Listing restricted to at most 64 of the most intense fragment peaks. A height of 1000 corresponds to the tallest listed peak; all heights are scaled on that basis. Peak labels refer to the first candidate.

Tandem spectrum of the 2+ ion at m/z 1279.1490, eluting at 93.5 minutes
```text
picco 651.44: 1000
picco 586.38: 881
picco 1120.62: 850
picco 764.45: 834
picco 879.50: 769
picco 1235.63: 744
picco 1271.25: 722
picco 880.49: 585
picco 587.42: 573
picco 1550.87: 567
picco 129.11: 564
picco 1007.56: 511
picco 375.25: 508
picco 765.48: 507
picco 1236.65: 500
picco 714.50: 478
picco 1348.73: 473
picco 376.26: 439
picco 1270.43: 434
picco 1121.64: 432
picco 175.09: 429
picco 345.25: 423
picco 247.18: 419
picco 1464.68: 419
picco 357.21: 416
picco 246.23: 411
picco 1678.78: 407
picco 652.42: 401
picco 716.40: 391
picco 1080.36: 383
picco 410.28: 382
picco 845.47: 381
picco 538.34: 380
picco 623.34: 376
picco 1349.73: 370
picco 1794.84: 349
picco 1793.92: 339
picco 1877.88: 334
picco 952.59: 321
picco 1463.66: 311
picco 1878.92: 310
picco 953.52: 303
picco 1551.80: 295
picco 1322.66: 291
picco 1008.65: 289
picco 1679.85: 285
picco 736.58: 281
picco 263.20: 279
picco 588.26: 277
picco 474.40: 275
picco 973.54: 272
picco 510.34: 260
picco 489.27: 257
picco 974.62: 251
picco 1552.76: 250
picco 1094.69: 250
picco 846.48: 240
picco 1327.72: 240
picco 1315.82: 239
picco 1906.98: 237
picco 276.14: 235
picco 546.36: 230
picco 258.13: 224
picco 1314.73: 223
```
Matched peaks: y1 +R = 175.09, y2 +A = 246.23, y3 +V = 345.25, y4 +E = 474.40, y5 +L = 587.42, y6 +E = 716.40, y7 +E = 845.47, y8 +Q = 973.54, y9 +F = 1120.62, y10 +D = 1235.63, y11 +L = 1348.73, y12 +D = 1463.66, y13 +S = 1550.87, y14 +Q = 1678.78, y15 +D = 1793.92, y16 +L = 1906.98, b2 +KF = 276.14, b3 +V = 375.25, b4 +Y = 538.34, b5 +L = 651.44, b6 +L = 764.45, b7 +D = 879.50, b8 +Q = 1007.56, b9 +S = 1094.69, b11 +DL = 1322.66, b2-H2O = 258.13, b3-H2O = 357.21, a4 = 510.34, a6 = 736.58, precursor-H2O++ = 1270.43, y5 isotope = 588.26, b5 isotope = 652.42, b6 isotope = 765.48, y7 isotope = 846.48, b8 isotope = 1008.65, y9 isotope = 1121.64, y10 isotope = 1236.65, y11 isotope = 1349.73, y13 isotope = 1551.80, y14 isotope = 1679.85, y15 isotope = 1794.84
Peptide call: KFVYLLDQSDLDFQEELEVAR
Confidence: 99%
PTMs: none | Chemical formula: C116H177N27O38 | Theoretical neutral mass: 2556.2748 Da | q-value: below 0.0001 | Protein: Ras GTPase-activating-like protein IQGAP2 (IQGAP2, Q13576) | Protein positions: 786-806 | Organism: Homo sapiens | Observed mass: 2556.283 Da

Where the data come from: The sample under study is from Homo sapiens. The study asks whether the two splice isoforms of CDC42, the ubiquitous (CDC42u) and the brain isoform (CDC42b), bind different partners. GFP-tagged constitutively active forms of each isoform, and a GFP-only control, were expressed in HEK cells and pulled down with GFP-Trap beads. Co-precipitated proteins were identified by LC-MS/MS with 4 replicates per condition. The sample: strain: HEK; material: cell lysate; extract: GFP-Trap immunoprecipitation, on-bead trypsin/LysC digest; time: 2 days after transfection. Proteolysis was carried out with trypsin. For these measurements the instrument was Orbitrap Fusion and fragmentation was done by HCD. Low-resolution MS/MS; allow 0.5 m/z on fragment masses.